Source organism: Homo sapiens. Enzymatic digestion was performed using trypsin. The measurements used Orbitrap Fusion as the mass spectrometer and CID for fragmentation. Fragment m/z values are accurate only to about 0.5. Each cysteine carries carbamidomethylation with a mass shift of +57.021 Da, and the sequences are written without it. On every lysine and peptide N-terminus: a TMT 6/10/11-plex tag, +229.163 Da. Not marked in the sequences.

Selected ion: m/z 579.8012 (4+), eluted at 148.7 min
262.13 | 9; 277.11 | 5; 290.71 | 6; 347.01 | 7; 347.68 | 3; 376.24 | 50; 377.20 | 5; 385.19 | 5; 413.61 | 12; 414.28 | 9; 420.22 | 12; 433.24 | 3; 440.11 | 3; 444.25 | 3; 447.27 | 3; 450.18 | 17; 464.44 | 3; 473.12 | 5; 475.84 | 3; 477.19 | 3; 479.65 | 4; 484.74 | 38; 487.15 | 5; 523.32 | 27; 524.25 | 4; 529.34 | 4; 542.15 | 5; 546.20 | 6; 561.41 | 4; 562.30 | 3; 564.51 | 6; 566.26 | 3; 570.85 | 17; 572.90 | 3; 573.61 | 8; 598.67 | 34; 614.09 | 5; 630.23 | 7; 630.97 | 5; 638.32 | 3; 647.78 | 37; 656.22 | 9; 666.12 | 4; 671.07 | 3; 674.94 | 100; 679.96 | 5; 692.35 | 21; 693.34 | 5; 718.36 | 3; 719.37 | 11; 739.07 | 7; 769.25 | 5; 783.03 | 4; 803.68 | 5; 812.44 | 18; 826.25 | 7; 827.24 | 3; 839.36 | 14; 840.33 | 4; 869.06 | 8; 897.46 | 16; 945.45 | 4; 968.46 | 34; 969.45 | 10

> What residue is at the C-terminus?
Lysine (K).

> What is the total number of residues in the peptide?
Length: 16 residues.

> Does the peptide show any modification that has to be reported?
No, none to report.

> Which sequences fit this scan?
#1 ALYDFEPENEGELGFK [very strong]

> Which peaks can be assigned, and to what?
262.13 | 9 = y2^2; 277.11 | 5 = unassigned; 290.71 | 6 = unassigned; 347.01 | 7 = unassigned; 347.68 | 3 = unassigned; 376.24 | 50 = y1; 377.20 | 5 = y1 isotope; 385.19 | 5 = unassigned; 413.61 | 12 = unassigned; 414.28 | 9 = b2; 420.22 | 12 = b5^2; 433.24 | 3 = unassigned; 440.11 | 3 = unassigned; 444.25 | 3 = unassigned; 447.27 | 3 = unassigned; 450.18 | 17 = unassigned; 464.44 | 3 = unassigned; 473.12 | 5 = unassigned; 475.84 | 3 = unassigned; 477.19 | 3 = unassigned; 479.65 | 4 = unassigned; 484.74 | 38 = b6^2; 487.15 | 5 = unassigned; 523.32 | 27 = y2; 524.25 | 4 = y2 isotope; 529.34 | 4 = unassigned; 542.15 | 5 = unassigned; 546.20 | 6 = unassigned; 561.41 | 4 = unassigned; 562.30 | 3 = unassigned; 564.51 | 6 = unassigned; 566.26 | 3 = unassigned; 570.85 | 17 = unassigned; 572.90 | 3 = unassigned; 573.61 | 8 = unassigned; 598.67 | 34 = unassigned; 614.09 | 5 = unassigned; 630.23 | 7 = unassigned; 630.97 | 5 = unassigned; 638.32 | 3 = unassigned; 647.78 | 37 = unassigned; 656.22 | 9 = unassigned; 666.12 | 4 = unassigned; 671.07 | 3 = unassigned; 674.94 | 100 = y10^2; 679.96 | 5 = unassigned; 692.35 | 21 = b4; 693.34 | 5 = unassigned; 718.36 | 3 = unassigned; 719.37 | 11 = b10^2; 739.07 | 7 = unassigned; 769.25 | 5 = unassigned; 783.03 | 4 = unassigned; 803.68 | 5 = unassigned; 812.44 | 18 = b12^2; 826.25 | 7 = unassigned; 827.24 | 3 = unassigned; 839.36 | 14 = b5; 840.33 | 4 = b5 isotope; 869.06 | 8 = b13^2; 897.46 | 16 = b14^2; 945.45 | 4 = unassigned; 968.46 | 34 = b6; 969.45 | 10 = b6 isotope

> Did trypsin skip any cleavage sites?
No missed sites.

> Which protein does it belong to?
Endophilin-A1 (SH3GL2, Q99962), residues 297 to 312.